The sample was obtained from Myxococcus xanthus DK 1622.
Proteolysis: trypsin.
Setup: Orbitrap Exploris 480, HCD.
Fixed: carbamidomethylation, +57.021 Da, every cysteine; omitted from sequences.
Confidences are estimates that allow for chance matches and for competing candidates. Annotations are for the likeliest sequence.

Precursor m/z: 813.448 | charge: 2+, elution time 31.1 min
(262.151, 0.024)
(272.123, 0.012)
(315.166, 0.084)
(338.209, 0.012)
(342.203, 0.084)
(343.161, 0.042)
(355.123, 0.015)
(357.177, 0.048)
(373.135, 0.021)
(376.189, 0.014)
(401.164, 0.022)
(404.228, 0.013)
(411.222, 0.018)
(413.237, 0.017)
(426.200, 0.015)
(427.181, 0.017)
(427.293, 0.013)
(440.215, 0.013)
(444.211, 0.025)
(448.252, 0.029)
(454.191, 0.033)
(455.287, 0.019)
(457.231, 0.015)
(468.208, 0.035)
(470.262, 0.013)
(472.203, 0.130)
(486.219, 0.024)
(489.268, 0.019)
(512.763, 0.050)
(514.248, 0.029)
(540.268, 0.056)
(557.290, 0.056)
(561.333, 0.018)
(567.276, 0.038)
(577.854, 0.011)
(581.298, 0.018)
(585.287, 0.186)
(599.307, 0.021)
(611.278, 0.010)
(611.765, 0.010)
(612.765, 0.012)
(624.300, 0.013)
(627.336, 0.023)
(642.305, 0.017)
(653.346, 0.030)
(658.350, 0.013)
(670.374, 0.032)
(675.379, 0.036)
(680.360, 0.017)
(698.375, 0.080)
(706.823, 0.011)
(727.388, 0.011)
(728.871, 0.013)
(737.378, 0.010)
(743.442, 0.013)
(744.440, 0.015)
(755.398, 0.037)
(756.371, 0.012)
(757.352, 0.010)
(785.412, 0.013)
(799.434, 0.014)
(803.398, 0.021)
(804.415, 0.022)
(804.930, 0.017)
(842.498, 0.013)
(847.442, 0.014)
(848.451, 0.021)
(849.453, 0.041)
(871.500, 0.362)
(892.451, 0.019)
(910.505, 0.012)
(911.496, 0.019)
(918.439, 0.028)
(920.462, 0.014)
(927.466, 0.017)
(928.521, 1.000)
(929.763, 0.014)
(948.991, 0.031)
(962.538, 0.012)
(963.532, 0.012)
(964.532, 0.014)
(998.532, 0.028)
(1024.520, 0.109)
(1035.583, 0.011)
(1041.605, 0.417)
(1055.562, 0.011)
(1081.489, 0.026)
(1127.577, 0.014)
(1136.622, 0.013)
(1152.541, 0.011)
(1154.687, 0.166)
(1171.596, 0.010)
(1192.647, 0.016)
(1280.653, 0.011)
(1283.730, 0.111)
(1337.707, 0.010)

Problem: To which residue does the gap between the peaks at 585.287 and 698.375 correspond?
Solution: Delta = 113.088; match: leucine or isoleucine (L/I) (residue mass 113.084).

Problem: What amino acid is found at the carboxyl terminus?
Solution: The residue is arginine (R).

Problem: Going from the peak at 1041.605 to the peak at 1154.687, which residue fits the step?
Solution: Observed 113.082, residue mass 113.084, matched to leucine or isoleucine (L/I).

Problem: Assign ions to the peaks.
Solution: [(262.151, "y2"), (448.252, "y4"), (561.333, "y5"), (675.379, "y6"), (871.500, "y8"), (928.521, "y9"), (1041.605, "y10"), (1154.687, "y11"), (577.854, "y11^2+"), (1283.730, "y12"), (343.161, "b4"), (472.203, "b5"), (585.287, "b6"), (698.375, "b7"), (755.398, "b8"), (658.350, "y6-NH3"), (910.505, "y9-H2O"), (911.496, "y9-NH3"), (454.191, "b5-H2O"), (567.276, "b6-H2O"), (680.360, "b7-H2O"), (737.378, "b8-H2O"), (315.166, "a4"), (444.211, "a5"), (557.290, "a6"), (670.374, "a7"), (804.930, "prec-NH3^2+"), (272.123, "internal GDV"), (401.164, "internal GDVE"), (413.237, "internal ELLG"), (457.231, "internal DVEL")]

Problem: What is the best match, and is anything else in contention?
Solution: {"AGDVELLGPVNLSVSR": "firm"}
Likely co-fragmented peptide: LIDLFPPGDQQQVR, charge 2, m/z 813.44; its peaks: b3 342.203, b4 455.287, y8 927.466, y9 1024.520